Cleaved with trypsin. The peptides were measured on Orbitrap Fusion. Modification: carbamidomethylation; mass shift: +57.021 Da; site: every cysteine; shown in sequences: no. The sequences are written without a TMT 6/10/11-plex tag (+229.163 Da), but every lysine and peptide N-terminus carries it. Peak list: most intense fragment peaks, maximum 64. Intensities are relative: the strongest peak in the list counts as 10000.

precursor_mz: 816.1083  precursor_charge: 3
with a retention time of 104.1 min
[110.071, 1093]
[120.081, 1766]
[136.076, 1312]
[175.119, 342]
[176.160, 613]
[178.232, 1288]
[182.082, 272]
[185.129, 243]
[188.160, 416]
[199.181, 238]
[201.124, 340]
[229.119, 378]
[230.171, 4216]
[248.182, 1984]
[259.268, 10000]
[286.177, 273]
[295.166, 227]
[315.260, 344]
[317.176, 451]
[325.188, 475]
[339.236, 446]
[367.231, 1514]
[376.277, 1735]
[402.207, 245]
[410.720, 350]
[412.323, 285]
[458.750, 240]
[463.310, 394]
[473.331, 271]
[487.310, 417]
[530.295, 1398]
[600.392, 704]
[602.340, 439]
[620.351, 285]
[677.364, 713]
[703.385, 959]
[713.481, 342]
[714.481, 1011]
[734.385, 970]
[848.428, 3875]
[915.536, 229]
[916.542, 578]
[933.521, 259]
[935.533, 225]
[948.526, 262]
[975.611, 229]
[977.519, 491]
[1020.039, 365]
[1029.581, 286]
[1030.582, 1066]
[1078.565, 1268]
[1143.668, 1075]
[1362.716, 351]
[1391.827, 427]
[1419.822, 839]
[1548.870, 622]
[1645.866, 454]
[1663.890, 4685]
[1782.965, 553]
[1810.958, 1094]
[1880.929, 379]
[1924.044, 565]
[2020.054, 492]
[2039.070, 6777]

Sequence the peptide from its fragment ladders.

The neutral mass of the precursor (m/z 816.1083, 3+) is 2445.303 Da.

b ions, from the N-terminus, starting at a proton (1.007):
b1 367.231: +366.224 = H with the terminal +229.16
b2 530.295: +163.064 = Y
b3 677.364: +147.069 = F
b4 734.385: +57.021 = G
b5 848.428: +114.043 = N
b(n) 1419.822: +571.394 = an unread stretch
b(n) 1548.870: +129.048 = E
b(n) 1663.890: +115.020 = D
b(n) 1810.958: +147.068 = F
b(n) 1924.044: +113.086 = L/I
b(n) 2039.070: +115.026 = D
(MH+ - H2O) less the final b ion: 389.23 = an unread stretch

Putting the steps together: HYFGN[gap 571.394]EDFLD[gap 389.23]. This is not a full sequence. Read L as L or I.

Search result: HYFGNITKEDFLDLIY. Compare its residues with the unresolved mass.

ITK[TMT6plex] accounts for the 571.394 gap (calc. 571.390).
LIY accounts for the 389.23 gap (calc. 389.231).
The peptide's calculated mass is 2445.299 Da.

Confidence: confident, 99%
Peak annotations:
110.071,imm(H)
120.081,imm(F)
136.076,imm(Y)
182.082,y1
201.124,int LD-CO
229.119,int LD
230.171,cleaved tag
295.166,y2
339.236,a1
367.231,b1
487.310,int KE
530.295,b2
602.340,int KED
677.364,b3
703.385,int TKED
734.385,b4
848.428,b5
1020.039,b13++
1391.827,a8
1419.822,b8
1548.870,b9
1645.866,b10-H2O
1663.890,b10
1782.965,a11
1810.958,b11
1924.044,b12
2039.070,b13